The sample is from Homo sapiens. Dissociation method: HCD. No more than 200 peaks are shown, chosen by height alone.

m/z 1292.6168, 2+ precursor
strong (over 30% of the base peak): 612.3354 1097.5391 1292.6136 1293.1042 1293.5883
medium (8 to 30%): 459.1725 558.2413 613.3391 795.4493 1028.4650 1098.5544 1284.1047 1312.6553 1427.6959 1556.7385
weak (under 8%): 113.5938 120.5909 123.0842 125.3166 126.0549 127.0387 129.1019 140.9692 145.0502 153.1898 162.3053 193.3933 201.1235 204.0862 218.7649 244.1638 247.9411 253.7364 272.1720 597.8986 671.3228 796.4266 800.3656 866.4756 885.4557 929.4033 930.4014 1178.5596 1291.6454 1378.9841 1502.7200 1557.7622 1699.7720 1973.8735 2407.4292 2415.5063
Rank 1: DLDDVIEEVEDSKPDTTAPPSSPK - 0.99
Formula: C109H174N26O46
Bonds covered: 13 of 23
Taxon: Homo sapiens
Observed mass: 2583.219 Da
Stretches of unproven order: D1-L2, S12-K13, P14-D15, T16-A18, P19-S22, P23-K24
Peak identities: y(1)-H2O = 129.1019; a(2) = 201.1235; y(2) = 244.1638; b(4) = 459.1725; b(5) = 558.2413; y(6) = 612.3354; y(6) isotope = 613.3391; b(6) = 671.3228; b(7) = 800.3656; y(9) = 885.4557; b(8) = 929.4033; b(8) isotope = 930.4014; b(9) = 1028.4650; y(11) = 1097.5391; y(22)++ = 1178.5596; precursor-NH3++ = 1284.1047; precursor++ = 1292.6136; precursor++ isotope = 1293.1042; y(13) = 1312.6553; y(14) = 1427.6959; y(15) = 1556.7385; b(15) = 1699.7720